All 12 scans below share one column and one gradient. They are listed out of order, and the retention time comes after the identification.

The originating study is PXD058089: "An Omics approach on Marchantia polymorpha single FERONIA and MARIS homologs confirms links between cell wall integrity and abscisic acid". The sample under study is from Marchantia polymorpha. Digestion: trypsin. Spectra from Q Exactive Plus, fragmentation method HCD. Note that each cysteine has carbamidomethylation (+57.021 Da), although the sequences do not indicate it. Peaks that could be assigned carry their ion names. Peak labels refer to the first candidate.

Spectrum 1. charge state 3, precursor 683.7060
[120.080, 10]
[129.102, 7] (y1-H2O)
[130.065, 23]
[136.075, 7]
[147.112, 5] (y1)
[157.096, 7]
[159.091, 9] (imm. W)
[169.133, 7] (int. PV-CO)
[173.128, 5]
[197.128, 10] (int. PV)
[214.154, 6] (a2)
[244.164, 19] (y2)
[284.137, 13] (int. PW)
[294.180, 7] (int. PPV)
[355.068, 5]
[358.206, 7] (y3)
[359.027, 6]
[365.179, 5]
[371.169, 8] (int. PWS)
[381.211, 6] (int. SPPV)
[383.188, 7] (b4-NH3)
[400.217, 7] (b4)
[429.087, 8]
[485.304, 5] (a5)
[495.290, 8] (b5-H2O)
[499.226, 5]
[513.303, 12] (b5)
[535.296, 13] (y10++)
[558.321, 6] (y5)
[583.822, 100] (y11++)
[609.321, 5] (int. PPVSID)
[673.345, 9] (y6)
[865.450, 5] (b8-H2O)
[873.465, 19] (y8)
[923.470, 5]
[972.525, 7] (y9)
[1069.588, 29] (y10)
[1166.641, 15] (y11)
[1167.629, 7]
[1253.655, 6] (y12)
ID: QLSALPWSPPVSIDSINPK - 99%
RT (min): 90.5

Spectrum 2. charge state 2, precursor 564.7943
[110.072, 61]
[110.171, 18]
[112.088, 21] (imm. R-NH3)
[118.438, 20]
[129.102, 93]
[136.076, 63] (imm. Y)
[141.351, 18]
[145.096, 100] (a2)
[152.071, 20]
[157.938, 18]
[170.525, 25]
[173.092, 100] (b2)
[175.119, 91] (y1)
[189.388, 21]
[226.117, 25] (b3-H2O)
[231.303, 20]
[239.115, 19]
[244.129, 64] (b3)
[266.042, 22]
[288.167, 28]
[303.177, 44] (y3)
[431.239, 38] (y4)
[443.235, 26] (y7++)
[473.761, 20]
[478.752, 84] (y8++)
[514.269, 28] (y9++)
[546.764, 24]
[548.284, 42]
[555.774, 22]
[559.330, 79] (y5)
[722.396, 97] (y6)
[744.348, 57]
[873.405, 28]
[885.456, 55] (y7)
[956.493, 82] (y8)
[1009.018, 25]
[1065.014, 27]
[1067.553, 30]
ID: TAAYYKQGAR - 99%
RT (min): 13.9

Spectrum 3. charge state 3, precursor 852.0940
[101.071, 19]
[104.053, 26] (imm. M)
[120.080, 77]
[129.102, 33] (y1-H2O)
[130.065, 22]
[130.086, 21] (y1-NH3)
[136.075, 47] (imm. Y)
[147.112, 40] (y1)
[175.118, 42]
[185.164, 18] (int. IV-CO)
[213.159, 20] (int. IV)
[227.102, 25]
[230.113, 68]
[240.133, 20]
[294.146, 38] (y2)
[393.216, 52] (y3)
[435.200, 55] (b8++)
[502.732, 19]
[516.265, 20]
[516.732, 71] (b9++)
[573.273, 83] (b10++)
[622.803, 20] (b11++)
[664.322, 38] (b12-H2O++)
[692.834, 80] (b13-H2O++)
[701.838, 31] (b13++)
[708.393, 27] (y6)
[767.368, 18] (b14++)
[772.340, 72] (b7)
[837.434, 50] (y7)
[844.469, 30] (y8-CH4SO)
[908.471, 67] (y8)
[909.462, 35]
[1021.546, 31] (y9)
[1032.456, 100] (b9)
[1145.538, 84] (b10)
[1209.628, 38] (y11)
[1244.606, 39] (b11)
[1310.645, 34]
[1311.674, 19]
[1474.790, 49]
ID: RPASNMDPYIVTGMIAETTIVM(ox)K - 99%
RT (min): 87.5

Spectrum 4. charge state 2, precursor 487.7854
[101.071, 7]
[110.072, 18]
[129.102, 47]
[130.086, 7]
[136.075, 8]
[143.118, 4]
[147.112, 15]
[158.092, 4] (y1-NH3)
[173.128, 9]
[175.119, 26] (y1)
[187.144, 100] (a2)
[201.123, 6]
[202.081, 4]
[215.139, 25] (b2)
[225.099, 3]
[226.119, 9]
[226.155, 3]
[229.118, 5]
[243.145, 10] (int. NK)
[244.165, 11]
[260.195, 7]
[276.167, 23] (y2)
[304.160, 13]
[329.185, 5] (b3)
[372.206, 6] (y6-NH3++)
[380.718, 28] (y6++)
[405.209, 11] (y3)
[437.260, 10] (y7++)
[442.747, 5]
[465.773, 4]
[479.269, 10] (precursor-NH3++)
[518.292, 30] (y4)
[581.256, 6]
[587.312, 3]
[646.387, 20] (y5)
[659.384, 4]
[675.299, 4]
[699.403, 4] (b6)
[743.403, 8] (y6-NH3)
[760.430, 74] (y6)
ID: TINKLETR - 99%
RT (min): 15.9

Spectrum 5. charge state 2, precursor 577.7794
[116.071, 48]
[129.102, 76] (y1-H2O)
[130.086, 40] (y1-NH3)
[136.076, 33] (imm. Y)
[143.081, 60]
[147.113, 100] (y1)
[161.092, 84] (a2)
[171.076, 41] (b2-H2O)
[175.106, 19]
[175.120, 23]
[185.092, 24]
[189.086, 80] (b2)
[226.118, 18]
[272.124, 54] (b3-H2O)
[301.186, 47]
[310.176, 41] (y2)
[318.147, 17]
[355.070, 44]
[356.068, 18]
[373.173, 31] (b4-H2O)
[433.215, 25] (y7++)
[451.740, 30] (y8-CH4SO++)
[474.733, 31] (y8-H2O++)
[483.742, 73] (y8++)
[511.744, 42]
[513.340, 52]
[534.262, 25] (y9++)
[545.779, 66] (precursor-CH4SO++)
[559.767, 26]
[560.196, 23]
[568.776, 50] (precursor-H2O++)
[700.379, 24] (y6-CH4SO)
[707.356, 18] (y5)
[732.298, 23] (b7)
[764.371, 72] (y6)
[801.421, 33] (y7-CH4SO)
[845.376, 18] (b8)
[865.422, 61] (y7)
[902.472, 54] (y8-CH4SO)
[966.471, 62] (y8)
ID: STTTGHM(ox)IYK - 99%
RT (min): 12.7

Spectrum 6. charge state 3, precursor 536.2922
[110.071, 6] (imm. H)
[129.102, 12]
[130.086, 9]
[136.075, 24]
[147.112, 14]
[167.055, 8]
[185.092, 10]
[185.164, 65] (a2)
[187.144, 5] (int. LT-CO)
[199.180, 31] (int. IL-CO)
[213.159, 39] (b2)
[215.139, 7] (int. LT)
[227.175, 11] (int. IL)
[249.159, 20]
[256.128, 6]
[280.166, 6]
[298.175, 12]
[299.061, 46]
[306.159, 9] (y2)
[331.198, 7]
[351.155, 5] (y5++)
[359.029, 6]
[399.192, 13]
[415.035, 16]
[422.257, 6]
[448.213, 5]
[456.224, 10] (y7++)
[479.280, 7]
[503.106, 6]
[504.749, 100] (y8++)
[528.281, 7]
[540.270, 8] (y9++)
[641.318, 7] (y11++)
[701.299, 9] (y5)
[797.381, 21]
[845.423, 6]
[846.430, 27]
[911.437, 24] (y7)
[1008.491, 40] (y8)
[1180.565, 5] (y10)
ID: VILTTAPPIHEEMR - 99%
RT (min): 65.4

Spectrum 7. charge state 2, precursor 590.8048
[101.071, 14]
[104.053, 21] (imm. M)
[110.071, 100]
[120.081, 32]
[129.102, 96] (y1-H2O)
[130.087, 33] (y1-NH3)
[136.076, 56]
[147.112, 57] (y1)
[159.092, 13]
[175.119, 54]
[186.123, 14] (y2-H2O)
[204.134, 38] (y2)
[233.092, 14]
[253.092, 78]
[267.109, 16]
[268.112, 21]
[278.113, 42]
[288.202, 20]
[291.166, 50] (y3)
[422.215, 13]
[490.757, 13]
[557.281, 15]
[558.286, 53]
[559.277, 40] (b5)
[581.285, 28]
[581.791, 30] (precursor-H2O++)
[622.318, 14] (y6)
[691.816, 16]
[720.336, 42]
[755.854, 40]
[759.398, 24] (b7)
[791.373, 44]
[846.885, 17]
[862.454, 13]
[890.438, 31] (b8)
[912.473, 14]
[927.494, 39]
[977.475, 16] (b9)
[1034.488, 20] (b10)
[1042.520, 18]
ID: RTSVDISMSGK - 99%
RT (min): 32.9

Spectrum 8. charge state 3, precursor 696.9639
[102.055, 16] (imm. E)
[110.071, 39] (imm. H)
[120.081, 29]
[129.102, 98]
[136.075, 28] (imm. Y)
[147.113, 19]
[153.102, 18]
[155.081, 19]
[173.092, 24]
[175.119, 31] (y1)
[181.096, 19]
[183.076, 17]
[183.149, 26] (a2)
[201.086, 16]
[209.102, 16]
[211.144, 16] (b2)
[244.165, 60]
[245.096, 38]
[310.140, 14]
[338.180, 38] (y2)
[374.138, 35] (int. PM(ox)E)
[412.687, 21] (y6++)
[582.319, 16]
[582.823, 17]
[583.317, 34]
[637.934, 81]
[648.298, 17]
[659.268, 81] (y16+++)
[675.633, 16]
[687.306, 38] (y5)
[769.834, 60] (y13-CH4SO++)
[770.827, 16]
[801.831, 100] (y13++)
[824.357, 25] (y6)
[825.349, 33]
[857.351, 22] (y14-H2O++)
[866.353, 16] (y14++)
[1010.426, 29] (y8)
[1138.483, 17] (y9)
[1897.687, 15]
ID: LPM(ox)EPGM(ox)YQGEHGYEYR - 99%
RT (min): 51.3

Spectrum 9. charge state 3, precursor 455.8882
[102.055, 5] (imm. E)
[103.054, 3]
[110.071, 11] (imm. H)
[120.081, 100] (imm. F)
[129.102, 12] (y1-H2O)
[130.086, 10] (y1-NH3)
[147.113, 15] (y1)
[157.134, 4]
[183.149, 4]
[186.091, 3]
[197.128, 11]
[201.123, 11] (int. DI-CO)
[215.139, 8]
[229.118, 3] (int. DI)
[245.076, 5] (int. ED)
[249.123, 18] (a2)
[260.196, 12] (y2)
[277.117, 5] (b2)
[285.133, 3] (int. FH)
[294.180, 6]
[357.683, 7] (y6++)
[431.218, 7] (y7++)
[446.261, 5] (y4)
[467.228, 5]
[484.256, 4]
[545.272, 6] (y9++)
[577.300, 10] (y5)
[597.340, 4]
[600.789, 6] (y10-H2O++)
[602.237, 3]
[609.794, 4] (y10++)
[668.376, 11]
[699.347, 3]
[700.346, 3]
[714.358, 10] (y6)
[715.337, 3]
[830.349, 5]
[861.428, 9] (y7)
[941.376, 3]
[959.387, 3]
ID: FEDIFHMGEIK - 99%
RT (min): 80.7

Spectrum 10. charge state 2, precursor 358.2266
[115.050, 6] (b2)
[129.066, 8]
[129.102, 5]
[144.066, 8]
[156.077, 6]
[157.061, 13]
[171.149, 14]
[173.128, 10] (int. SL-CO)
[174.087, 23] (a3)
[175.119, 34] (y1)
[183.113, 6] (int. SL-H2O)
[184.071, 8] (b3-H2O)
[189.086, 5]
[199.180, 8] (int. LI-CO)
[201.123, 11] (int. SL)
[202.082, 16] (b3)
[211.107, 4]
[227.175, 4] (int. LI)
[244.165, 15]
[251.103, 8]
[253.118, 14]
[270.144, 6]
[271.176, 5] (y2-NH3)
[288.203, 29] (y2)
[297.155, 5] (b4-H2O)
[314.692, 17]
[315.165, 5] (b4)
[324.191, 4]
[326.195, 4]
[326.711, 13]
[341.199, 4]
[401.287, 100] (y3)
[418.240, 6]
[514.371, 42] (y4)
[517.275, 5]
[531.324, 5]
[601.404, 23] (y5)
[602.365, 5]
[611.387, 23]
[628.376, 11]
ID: GGSLILR - 99%
RT (min): 36.5

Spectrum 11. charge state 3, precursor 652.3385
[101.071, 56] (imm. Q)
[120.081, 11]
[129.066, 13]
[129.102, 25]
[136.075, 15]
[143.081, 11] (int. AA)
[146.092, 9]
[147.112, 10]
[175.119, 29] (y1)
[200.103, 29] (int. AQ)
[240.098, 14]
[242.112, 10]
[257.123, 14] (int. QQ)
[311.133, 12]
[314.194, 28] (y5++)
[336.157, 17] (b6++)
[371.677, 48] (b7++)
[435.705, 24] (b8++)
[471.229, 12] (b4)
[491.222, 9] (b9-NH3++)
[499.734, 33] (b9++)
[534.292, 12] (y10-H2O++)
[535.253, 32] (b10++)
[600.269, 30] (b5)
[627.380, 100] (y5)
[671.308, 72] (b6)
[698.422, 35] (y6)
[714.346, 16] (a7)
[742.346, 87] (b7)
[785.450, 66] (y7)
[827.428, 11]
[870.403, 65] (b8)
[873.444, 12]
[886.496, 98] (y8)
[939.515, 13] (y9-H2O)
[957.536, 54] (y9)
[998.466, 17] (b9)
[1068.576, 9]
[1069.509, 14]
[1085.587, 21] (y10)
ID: NRAEEAAQQATSAPLIER - 99%
RT (min): 55.9

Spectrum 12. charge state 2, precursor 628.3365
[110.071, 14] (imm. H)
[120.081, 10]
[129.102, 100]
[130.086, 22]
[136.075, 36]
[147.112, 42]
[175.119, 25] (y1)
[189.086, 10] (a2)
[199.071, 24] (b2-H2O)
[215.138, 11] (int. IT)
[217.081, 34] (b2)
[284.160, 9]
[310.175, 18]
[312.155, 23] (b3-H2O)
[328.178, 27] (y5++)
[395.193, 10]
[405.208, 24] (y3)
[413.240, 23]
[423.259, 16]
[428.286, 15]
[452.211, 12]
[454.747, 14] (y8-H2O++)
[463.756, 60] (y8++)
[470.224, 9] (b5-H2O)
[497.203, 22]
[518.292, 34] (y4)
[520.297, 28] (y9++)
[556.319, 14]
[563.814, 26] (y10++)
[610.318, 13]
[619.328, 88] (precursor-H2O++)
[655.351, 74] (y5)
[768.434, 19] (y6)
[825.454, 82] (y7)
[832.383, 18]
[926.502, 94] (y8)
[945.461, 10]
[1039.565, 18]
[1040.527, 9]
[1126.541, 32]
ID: ESITGLHLTER - 99%
RT (min): 53.6